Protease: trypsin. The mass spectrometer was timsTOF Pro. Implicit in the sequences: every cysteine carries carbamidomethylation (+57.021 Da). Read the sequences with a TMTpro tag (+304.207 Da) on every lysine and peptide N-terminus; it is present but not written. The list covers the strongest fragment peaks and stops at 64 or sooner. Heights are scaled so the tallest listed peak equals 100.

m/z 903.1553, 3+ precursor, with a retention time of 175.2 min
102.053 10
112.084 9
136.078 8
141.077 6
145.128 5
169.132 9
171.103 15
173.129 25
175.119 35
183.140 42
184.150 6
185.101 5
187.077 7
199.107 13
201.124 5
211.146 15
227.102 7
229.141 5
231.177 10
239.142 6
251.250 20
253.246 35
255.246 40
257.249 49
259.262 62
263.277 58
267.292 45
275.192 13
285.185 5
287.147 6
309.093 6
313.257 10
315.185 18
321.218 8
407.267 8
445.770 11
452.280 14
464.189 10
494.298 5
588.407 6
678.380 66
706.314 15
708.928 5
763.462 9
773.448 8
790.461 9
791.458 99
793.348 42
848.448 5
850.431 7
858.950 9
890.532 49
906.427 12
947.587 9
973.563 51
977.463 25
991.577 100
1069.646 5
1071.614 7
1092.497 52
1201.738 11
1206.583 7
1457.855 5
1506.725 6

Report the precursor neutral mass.
The expression (m/z − 1.00728) × 3 evaluates to 2706.444 Da.

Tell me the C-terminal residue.
R, that is, arginine.

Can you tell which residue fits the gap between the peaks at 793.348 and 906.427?
Taking the difference yields 113.079, in agreement with leucine or isoleucine (L/I), residue mass 113.084.

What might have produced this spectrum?
FPEIVTPLLTSIDAISLECER (near certain, 99%)

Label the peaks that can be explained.
173.129 int. VT-CO | 175.119 y(1)+ | 199.107 int. TP | 201.124 int. VT | 227.102 int. PE | 452.280 b(1)+ | 464.189 y(3)+ | 678.380 b(3)+ | 706.314 y(5)+ | 763.462 a(4)+ | 773.448 b(4)-H2O+ | 791.458 b(4)+ | 793.348 y(6)+ | 850.431 y(15)-NH3++ | 858.950 y(15)++ | 890.532 b(5)+ | 906.427 y(7)+ | 973.563 b(6)-H2O+ | 977.463 y(8)+ | 991.577 b(6)+ | 1092.497 y(9)+ | 1201.738 b(8)+ | 1506.725 y(13)+

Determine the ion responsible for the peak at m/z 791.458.
m/z 791.458 corresponds to b(4)+, i.e. the first 4 residues (FPEI), charge 1+.

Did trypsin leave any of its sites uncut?
No missed sites.